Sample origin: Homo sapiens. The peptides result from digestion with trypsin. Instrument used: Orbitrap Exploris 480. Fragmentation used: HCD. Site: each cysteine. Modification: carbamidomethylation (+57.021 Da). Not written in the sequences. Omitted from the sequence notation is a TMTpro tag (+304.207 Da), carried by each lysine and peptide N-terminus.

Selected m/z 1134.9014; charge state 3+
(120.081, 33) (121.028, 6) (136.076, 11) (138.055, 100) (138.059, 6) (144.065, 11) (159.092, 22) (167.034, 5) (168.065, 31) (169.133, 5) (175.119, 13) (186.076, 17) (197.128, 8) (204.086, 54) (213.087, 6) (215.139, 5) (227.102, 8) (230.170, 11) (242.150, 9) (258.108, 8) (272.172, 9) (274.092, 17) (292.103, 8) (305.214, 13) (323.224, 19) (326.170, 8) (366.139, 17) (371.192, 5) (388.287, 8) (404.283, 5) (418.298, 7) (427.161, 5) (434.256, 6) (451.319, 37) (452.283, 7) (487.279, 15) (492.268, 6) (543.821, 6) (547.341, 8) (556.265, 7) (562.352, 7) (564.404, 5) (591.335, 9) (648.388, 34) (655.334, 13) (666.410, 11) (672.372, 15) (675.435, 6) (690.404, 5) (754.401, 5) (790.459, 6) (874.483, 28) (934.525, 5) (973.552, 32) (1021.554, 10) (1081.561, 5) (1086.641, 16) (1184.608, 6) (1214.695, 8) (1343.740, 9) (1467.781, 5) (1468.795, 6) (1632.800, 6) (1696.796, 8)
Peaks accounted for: y1 +R (175.119), y2 +P (272.172), y4 +HM(ox) (556.265), y5 +V (655.334), y6 +V (754.401), b1 +E (434.256), b2 +L (547.341), b3 +T (648.388), b5 +PE (874.483), b6 +V (973.552), b7 +L (1086.641), b8 +Q (1214.695), b9 +E (1343.740), y4-64 (492.268), y5-64 (591.335), y6-64 (690.404), y8-64 (934.525), y9-64 (1081.561), y14-64 (1696.796), int(PEV) (326.170), int(LQE) (371.192), imm. W (159.092), whole tag (305.214)
Ranked matches:
* ELTPEVLQEWLDELEEM(ox)MLVVHM(ox)PR (55%)
* ELTPEVLQEWLDELEEMM(ox)LVVHM(ox)PR (40%)
Protein: Antithrombin-III (SERPINC1, P01008); Position in protein: 330-354; Species: Homo sapiens; Neutral mass: 3401.682 Da